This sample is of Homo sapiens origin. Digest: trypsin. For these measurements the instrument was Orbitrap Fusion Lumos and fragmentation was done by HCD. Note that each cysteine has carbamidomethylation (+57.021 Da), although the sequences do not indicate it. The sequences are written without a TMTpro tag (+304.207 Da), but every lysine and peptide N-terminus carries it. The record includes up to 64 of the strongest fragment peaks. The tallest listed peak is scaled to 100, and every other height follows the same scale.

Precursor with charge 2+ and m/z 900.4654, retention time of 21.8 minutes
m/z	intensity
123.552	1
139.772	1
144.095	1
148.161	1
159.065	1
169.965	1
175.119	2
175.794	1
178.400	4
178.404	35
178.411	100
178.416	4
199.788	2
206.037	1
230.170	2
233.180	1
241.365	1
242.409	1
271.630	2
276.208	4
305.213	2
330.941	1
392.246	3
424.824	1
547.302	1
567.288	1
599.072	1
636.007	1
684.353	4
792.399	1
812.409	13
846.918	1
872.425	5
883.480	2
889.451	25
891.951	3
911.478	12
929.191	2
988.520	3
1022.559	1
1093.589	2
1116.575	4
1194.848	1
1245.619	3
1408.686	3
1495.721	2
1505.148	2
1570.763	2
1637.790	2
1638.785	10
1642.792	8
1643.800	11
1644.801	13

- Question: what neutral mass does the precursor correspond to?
  In daltons, 1798.916, from (m/z − 1.00728) × 2.

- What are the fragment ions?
  889.451 y8, 812.409 b4, 911.478 b5, 872.425 y8-NH3, 1116.575 y10, 684.353 b3, 988.520 y9, 1408.686 y12, 1245.619 y11, 891.951 precursor-NH3(2+), 392.246 b1, 305.213 tag ion, 883.480 a5, 175.119 y1, 792.399 y7, 567.288 y5

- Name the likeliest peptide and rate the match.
  SYEQVPPQGFTSR, very strong, 99%

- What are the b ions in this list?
  b1, b3, b4 and b5.